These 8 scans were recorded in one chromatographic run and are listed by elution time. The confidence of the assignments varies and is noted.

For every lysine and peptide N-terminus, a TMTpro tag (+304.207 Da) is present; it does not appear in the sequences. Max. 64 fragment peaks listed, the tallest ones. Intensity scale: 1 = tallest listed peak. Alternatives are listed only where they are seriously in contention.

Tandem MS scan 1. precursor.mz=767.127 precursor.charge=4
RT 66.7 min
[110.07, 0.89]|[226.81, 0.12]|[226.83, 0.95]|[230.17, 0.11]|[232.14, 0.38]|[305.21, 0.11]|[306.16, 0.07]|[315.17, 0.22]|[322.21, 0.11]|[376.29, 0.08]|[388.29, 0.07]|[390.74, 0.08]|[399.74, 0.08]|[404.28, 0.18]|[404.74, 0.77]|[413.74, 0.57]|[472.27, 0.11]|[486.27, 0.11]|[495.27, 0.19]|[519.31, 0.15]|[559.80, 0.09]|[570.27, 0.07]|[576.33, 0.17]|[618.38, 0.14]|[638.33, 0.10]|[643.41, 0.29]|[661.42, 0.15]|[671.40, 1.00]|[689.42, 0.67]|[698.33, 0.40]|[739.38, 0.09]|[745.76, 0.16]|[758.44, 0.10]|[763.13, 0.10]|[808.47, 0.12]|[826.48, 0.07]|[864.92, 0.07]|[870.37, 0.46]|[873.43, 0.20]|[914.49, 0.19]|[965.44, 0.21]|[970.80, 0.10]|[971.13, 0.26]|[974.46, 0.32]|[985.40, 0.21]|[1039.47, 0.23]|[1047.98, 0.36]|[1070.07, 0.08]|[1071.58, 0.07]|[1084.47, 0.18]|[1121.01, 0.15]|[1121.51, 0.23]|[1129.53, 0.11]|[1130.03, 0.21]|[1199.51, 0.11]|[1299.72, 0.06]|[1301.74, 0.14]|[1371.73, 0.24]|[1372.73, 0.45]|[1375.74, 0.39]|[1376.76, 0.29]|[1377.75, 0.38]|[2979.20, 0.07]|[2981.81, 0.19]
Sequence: unknown

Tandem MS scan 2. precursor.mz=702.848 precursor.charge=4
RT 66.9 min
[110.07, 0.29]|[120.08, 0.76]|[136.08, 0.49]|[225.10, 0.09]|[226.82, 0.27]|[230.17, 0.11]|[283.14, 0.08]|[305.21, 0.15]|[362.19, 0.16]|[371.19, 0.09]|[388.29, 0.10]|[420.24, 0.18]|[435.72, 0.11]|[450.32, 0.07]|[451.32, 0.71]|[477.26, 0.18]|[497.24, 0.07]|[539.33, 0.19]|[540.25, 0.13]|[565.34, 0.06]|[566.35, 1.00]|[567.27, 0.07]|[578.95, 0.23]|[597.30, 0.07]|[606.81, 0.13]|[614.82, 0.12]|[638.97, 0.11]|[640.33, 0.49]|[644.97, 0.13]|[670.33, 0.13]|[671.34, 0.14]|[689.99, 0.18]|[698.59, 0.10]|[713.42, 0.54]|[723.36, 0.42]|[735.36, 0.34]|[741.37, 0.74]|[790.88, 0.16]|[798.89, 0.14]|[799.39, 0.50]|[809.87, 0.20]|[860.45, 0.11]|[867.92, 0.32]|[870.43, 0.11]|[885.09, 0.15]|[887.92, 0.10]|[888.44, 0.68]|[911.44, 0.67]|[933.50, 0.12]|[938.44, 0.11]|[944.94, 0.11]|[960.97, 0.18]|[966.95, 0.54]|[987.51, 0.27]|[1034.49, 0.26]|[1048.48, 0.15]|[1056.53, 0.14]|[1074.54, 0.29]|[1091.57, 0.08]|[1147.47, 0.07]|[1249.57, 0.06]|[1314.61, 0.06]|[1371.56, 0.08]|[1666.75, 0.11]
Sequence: DGYTFVSHQQEVGTGYFDK with a sodium ion in place of a proton (+21.982 Da) (unlocalised)
Confidence: good
Peak assignments:
[110.07, 0.29] <immonium H>|[120.08, 0.76] <immonium F>|[136.08, 0.49] <immonium Y>|[225.10, 0.09] <int. SH>|[226.82, 0.27] <?>|[230.17, 0.11] <?>|[283.14, 0.08] <?>|[305.21, 0.15] <intact tag>|[362.19, 0.16] <?>|[371.19, 0.09] <?>|[388.29, 0.10] <?>|[420.24, 0.18] <b1>|[435.72, 0.11] <?>|[450.32, 0.07] <?>|[451.32, 0.71] <y1>|[477.26, 0.18] <b2>|[497.24, 0.07] <?>|[539.33, 0.19] <?>|[540.25, 0.13] <?>|[565.34, 0.06] <?>|[566.35, 1.00] <y2>|[567.27, 0.07] <?>|[578.95, 0.23] <y12^3+>|[597.30, 0.07] <b8-18^2+>|[606.81, 0.13] <?>|[614.82, 0.12] <?>|[638.97, 0.11] <?>|[640.33, 0.49] <b3>|[644.97, 0.13] <?>|[670.33, 0.13] <b9^2+>|[671.34, 0.14] <y9^2+>|[689.99, 0.18] <?>|[698.59, 0.10] <precursor-17^4+>|[713.42, 0.54] <y3>|[723.36, 0.42] <b4-18>|[735.36, 0.34] <y10^2+>|[741.37, 0.74] <b4>|[790.88, 0.16] <y11-17^2+>|[798.89, 0.14] <?>|[799.39, 0.50] <y11^2+>|[809.87, 0.20] <b11^2+>|[860.45, 0.11] <a5>|[867.92, 0.32] <y12^2+>|[870.43, 0.11] <b5-18>|[885.09, 0.15] <?>|[887.92, 0.10] <b13^2+>|[888.44, 0.68] <b5>|[911.44, 0.67] <y13^2+>|[933.50, 0.12] <y5>|[938.44, 0.11] <b14^2+>|[944.94, 0.11] <?>|[960.97, 0.18] <y14^2+>|[966.95, 0.54] <b15^2+>|[987.51, 0.27] <b6>|[1034.49, 0.26] <?>|[1048.48, 0.15] <b16^2+>|[1056.53, 0.14] <b7-18>|[1074.54, 0.29] <b7>|[1091.57, 0.08] <y7>|[1147.47, 0.07] <?>|[1249.57, 0.06] <?>|[1314.61, 0.06] <?>|[1371.56, 0.08] <?>|[1666.75, 0.11] <?>

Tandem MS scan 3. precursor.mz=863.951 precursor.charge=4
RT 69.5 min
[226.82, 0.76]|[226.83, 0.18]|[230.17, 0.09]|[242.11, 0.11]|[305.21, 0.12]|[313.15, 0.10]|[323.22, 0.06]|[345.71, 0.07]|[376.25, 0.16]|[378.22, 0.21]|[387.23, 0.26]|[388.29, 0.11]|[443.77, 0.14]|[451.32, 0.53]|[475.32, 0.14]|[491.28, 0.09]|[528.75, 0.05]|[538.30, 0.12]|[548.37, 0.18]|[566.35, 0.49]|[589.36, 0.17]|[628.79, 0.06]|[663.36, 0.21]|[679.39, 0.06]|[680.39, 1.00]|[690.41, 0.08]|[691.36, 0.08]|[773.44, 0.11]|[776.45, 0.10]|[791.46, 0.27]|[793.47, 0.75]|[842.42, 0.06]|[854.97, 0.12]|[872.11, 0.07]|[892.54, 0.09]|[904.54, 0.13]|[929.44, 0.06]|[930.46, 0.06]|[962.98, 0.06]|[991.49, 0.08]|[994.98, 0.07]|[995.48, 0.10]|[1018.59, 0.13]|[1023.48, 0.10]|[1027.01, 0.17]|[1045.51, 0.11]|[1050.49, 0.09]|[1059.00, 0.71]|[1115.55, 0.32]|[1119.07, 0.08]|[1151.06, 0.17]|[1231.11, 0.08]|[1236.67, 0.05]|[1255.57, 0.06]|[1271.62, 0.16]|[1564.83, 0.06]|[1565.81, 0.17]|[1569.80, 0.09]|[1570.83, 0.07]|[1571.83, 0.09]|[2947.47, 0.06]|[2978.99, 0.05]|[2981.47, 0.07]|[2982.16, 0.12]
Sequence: AVNTTLNGGEQWM[+15.9949]HEGAIATGTVINDK picked at isotope +1
Confidence: tentative
Next best: AVNTTLNGGEQW[+15.9949]MHEGAIATGTVINDK picked at isotope +1 - tentative; AVNTTLNGGEQWMH[+15.9949]EGAIATGTVINDK picked at isotope +1 - speculative
Peak assignments, assuming the first:
[226.82, 0.76] <?>|[226.83, 0.18] <?>|[230.17, 0.09] <?>|[242.11, 0.11] <?>|[305.21, 0.12] <intact tag>|[313.15, 0.10] <?>|[323.22, 0.06] <?>|[345.71, 0.07] <?>|[376.25, 0.16] <b1>|[378.22, 0.21] <?>|[387.23, 0.26] <?>|[388.29, 0.11] <?>|[443.77, 0.14] <?>|[451.32, 0.53] <y1>|[475.32, 0.14] <b2>|[491.28, 0.09] <?>|[528.75, 0.05] <?>|[538.30, 0.12] <?>|[548.37, 0.18] <?>|[566.35, 0.49] <y2>|[589.36, 0.17] <b3>|[628.79, 0.06] <?>|[663.36, 0.21] <y3-17>|[679.39, 0.06] <?>|[680.39, 1.00] <y3>|[690.41, 0.08] <b4>|[691.36, 0.08] <?>|[773.44, 0.11] <b5-18>|[776.45, 0.10] <y4-17>|[791.46, 0.27] <b5>|[793.47, 0.75] <y4>|[842.42, 0.06] <?>|[854.97, 0.12] <?>|[872.11, 0.07] <?>|[892.54, 0.09] <y5>|[904.54, 0.13] <b6>|[929.44, 0.06] <?>|[930.46, 0.06] <b14^2+>|[962.98, 0.06] <?>|[991.49, 0.08] <?>|[994.98, 0.07] <b15^2+>|[995.48, 0.10] <b15^2+ iso1>|[1018.59, 0.13] <b7>|[1023.48, 0.10] <b16^2+>|[1027.01, 0.17] <?>|[1045.51, 0.11] <?>|[1050.49, 0.09] <b17-17^2+>|[1059.00, 0.71] <b17^2+>|[1115.55, 0.32] <b18^2+>|[1119.07, 0.08] <?>|[1151.06, 0.17] <b19^2+>|[1231.11, 0.08] <?>|[1236.67, 0.05] <?>|[1255.57, 0.06] <?>|[1271.62, 0.16] <b22-18^2+>|[1564.83, 0.06] <?>|[1565.81, 0.17] <?>|[1569.80, 0.09] <?>|[1570.83, 0.07] <?>|[1571.83, 0.09] <?>|[2947.47, 0.06] <?>|[2978.99, 0.05] <?>|[2981.47, 0.07] <?>|[2982.16, 0.12] <?>

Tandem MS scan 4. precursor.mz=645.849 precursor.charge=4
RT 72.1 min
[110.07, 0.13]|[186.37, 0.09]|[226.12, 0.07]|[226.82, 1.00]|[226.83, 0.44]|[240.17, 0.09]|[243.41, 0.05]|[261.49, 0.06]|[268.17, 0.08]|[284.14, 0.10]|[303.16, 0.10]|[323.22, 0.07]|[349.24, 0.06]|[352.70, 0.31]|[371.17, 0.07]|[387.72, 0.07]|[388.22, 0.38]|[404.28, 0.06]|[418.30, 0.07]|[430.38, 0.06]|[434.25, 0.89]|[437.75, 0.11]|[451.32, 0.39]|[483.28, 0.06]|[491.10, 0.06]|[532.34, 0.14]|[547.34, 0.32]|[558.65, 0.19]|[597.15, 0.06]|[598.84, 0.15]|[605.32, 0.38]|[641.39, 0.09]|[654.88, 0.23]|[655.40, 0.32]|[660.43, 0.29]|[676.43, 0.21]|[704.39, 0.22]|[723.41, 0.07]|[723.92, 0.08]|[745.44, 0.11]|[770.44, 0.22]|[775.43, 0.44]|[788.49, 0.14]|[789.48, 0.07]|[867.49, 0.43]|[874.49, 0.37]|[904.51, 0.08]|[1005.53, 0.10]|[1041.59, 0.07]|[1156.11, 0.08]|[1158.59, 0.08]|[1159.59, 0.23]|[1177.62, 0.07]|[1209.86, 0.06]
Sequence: GDQVAVMANGQAPGLPN[+0.9840]GFK
Confidence: good
Peak assignments:
[110.07, 0.13] <?>|[186.37, 0.09] <?>|[226.12, 0.07] <int. APG>|[226.82, 1.00] <?>|[226.83, 0.44] <?>|[240.17, 0.09] <?>|[243.41, 0.05] <?>|[261.49, 0.06] <?>|[268.17, 0.08] <int. PGL>|[284.14, 0.10] <?>|[303.16, 0.10] <?>|[323.22, 0.07] <?>|[349.24, 0.06] <?>|[352.70, 0.31] <?>|[371.17, 0.07] <?>|[387.72, 0.07] <?>|[388.22, 0.38] <?>|[404.28, 0.06] <?>|[418.30, 0.07] <?>|[430.38, 0.06] <?>|[434.25, 0.89] <y5^2+>|[437.75, 0.11] <?>|[451.32, 0.39] <y1>|[483.28, 0.06] <?>|[491.10, 0.06] <?>|[532.34, 0.14] <?>|[547.34, 0.32] <?>|[558.65, 0.19] <?>|[597.15, 0.06] <?>|[598.84, 0.15] <?>|[605.32, 0.38] <b3>|[641.39, 0.09] <?>|[654.88, 0.23] <?>|[655.40, 0.32] <y3>|[660.43, 0.29] <?>|[676.43, 0.21] <?>|[704.39, 0.22] <b4>|[723.41, 0.07] <?>|[723.92, 0.08] <?>|[745.44, 0.11] <?>|[770.44, 0.22] <y4>|[775.43, 0.44] <b5>|[788.49, 0.14] <?>|[789.48, 0.07] <?>|[867.49, 0.43] <y5>|[874.49, 0.37] <b6>|[904.51, 0.08] <?>|[1005.53, 0.10] <b7>|[1041.59, 0.07] <?>|[1156.11, 0.08] <?>|[1158.59, 0.08] <?>|[1159.59, 0.23] <?>|[1177.62, 0.07] <?>|[1209.86, 0.06] <?>

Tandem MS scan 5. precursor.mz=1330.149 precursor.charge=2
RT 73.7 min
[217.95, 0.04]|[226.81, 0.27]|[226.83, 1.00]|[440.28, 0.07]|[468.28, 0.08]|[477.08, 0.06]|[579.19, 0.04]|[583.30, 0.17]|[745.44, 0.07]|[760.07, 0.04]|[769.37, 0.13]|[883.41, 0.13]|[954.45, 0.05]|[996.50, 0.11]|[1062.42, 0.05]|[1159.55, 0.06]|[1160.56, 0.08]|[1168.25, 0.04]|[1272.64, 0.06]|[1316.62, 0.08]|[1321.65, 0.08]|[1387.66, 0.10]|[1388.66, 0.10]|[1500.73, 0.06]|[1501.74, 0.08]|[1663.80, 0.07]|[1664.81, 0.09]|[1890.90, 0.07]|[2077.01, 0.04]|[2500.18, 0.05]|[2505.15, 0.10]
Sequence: YDAN[+0.9840]NIYLAAQYTQTYNATR
Confidence: good
Peak assignments:
[217.95, 0.04] <?>|[226.81, 0.27] <?>|[226.83, 1.00] <?>|[440.28, 0.07] <a1>|[468.28, 0.08] <b1>|[477.08, 0.06] <?>|[579.19, 0.04] <?>|[583.30, 0.17] <b2>|[745.44, 0.07] <?>|[760.07, 0.04] <?>|[769.37, 0.13] <b4>|[883.41, 0.13] <b5>|[954.45, 0.05] <y8>|[996.50, 0.11] <b6>|[1062.42, 0.05] <?>|[1159.55, 0.06] <b7>|[1160.56, 0.08] <b7 iso1>|[1168.25, 0.04] <?>|[1272.64, 0.06] <b8>|[1316.62, 0.08] <y11>|[1321.65, 0.08] <precursor-17^2+>|[1387.66, 0.10] <y12>|[1388.66, 0.10] <y12 iso1>|[1500.73, 0.06] <y13>|[1501.74, 0.08] <y13 iso1>|[1663.80, 0.07] <y14>|[1664.81, 0.09] <y14 iso1>|[1890.90, 0.07] <y16>|[2077.01, 0.04] <y18>|[2500.18, 0.05] <?>|[2505.15, 0.10] <?>

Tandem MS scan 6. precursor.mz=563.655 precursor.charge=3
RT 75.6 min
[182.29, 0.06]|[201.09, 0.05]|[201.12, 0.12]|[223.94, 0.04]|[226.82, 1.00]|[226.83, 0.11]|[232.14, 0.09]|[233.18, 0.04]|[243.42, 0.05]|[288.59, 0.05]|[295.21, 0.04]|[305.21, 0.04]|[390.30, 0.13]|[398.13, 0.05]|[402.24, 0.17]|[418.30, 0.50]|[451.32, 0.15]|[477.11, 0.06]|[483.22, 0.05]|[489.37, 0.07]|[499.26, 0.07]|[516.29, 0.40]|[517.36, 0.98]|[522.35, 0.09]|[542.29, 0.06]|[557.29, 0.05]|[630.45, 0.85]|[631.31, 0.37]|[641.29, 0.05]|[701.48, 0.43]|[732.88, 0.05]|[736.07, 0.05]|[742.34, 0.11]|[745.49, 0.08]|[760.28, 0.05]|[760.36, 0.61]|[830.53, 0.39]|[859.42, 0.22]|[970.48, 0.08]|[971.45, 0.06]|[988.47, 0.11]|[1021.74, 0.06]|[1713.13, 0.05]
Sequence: IVLAEVQ[+0.9840]DNGIGR
Confidence: firm
Peak assignments:
[182.29, 0.06] <?>|[201.09, 0.05] <int. AE>|[201.12, 0.12] <?>|[223.94, 0.04] <?>|[226.82, 1.00] <?>|[226.83, 0.11] <?>|[232.14, 0.09] <y2>|[233.18, 0.04] <?>|[243.42, 0.05] <?>|[288.59, 0.05] <?>|[295.21, 0.04] <?>|[305.21, 0.04] <intact tag>|[390.30, 0.13] <a1>|[398.13, 0.05] <?>|[402.24, 0.17] <y4>|[418.30, 0.50] <b1>|[451.32, 0.15] <?>|[477.11, 0.06] <?>|[483.22, 0.05] <?>|[489.37, 0.07] <a2>|[499.26, 0.07] <y5-17>|[516.29, 0.40] <y5>|[517.36, 0.98] <b2>|[522.35, 0.09] <?>|[542.29, 0.06] <?>|[557.29, 0.05] <?>|[630.45, 0.85] <b3>|[631.31, 0.37] <y6>|[641.29, 0.05] <?>|[701.48, 0.43] <b4>|[732.88, 0.05] <?>|[736.07, 0.05] <?>|[742.34, 0.11] <y7-18>|[745.49, 0.08] <?>|[760.28, 0.05] <?>|[760.36, 0.61] <y7>|[830.53, 0.39] <b5>|[859.42, 0.22] <y8>|[970.48, 0.08] <?>|[971.45, 0.06] <?>|[988.47, 0.11] <y9>|[1021.74, 0.06] <?>|[1713.13, 0.05] <?>

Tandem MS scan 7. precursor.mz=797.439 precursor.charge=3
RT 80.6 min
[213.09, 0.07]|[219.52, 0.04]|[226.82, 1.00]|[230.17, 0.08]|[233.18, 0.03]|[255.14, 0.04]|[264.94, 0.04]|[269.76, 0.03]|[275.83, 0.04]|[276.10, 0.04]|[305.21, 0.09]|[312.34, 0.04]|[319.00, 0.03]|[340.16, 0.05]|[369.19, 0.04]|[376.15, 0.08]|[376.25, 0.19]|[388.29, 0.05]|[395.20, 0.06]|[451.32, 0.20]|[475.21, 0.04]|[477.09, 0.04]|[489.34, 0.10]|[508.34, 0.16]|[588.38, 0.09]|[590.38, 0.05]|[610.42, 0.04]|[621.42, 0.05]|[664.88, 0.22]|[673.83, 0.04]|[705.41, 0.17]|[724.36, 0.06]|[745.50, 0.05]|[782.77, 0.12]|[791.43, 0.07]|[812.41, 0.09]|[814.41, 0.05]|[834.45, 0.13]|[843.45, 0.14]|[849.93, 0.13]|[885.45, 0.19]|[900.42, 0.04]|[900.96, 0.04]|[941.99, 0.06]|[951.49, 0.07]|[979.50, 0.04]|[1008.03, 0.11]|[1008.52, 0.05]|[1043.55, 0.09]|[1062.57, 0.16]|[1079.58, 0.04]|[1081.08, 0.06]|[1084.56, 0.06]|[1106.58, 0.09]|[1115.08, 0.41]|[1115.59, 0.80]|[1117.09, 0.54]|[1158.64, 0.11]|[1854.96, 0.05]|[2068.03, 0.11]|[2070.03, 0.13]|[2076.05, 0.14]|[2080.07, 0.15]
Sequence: no peptide assigned

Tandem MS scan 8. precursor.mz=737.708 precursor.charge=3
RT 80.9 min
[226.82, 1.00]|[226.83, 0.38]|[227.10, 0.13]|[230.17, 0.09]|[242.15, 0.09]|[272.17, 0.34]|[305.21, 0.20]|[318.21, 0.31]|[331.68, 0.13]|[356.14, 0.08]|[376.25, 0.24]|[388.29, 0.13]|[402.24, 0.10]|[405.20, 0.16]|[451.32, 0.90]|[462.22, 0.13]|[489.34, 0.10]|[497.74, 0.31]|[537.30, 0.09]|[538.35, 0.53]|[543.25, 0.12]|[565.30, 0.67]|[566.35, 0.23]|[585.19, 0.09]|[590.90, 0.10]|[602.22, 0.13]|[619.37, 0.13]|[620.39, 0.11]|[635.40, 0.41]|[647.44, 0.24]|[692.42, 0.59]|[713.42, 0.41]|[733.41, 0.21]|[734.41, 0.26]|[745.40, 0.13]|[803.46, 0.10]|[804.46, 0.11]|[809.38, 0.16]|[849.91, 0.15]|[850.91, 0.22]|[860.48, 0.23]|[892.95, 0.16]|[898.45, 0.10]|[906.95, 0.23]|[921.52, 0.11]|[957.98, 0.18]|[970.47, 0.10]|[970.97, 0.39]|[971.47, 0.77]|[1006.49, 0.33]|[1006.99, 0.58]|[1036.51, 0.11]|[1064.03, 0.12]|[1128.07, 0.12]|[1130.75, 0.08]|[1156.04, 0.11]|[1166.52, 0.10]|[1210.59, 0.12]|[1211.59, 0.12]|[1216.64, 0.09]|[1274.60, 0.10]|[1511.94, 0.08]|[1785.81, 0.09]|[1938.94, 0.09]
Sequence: MEPM[+15.9949]NAGDLAFFDK picked at isotope +1
Confidence: good
Next best: MEPM[+15.9949]NAGDIAFFDK picked at isotope +1 - speculative
Peak assignments, assuming the first:
[226.82, 1.00] <?>|[226.83, 0.38] <?>|[227.10, 0.13] <?>|[230.17, 0.09] <?>|[242.15, 0.09] <?>|[272.17, 0.34] <?>|[305.21, 0.20] <intact tag>|[318.21, 0.31] <?>|[331.68, 0.13] <?>|[356.14, 0.08] <?>|[376.25, 0.24] <?>|[388.29, 0.13] <?>|[402.24, 0.10] <?>|[405.20, 0.16] <?>|[451.32, 0.90] <y1>|[462.22, 0.13] <?>|[489.34, 0.10] <?>|[497.74, 0.31] <?>|[537.30, 0.09] <a2>|[538.35, 0.53] <?>|[543.25, 0.12] <?>|[565.30, 0.67] <b2>|[566.35, 0.23] <y2>|[585.19, 0.09] <?>|[590.90, 0.10] <?>|[602.22, 0.13] <?>|[619.37, 0.13] <?>|[620.39, 0.11] <?>|[635.40, 0.41] <?>|[647.44, 0.24] <?>|[692.42, 0.59] <?>|[713.42, 0.41] <y3>|[733.41, 0.21] <?>|[734.41, 0.26] <?>|[745.40, 0.13] <?>|[803.46, 0.10] <?>|[804.46, 0.11] <?>|[809.38, 0.16] <b4>|[849.91, 0.15] <?>|[850.91, 0.22] <?>|[860.48, 0.23] <y4>|[892.95, 0.16] <?>|[898.45, 0.10] <?>|[906.95, 0.23] <?>|[921.52, 0.11] <?>|[957.98, 0.18] <?>|[970.47, 0.10] <?>|[970.97, 0.39] <?>|[971.47, 0.77] <?>|[1006.49, 0.33] <?>|[1006.99, 0.58] <?>|[1036.51, 0.11] <?>|[1064.03, 0.12] <?>|[1128.07, 0.12] <?>|[1130.75, 0.08] <?>|[1156.04, 0.11] <?>|[1166.52, 0.10] <b8>|[1210.59, 0.12] <?>|[1211.59, 0.12] <?>|[1216.64, 0.09] <y8>|[1274.60, 0.10] <?>|[1511.94, 0.08] <?>|[1785.81, 0.09] <?>|[1938.94, 0.09] <?>

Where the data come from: The sample was digested using trypsin. Analysis was carried out on Orbitrap Fusion Lumos.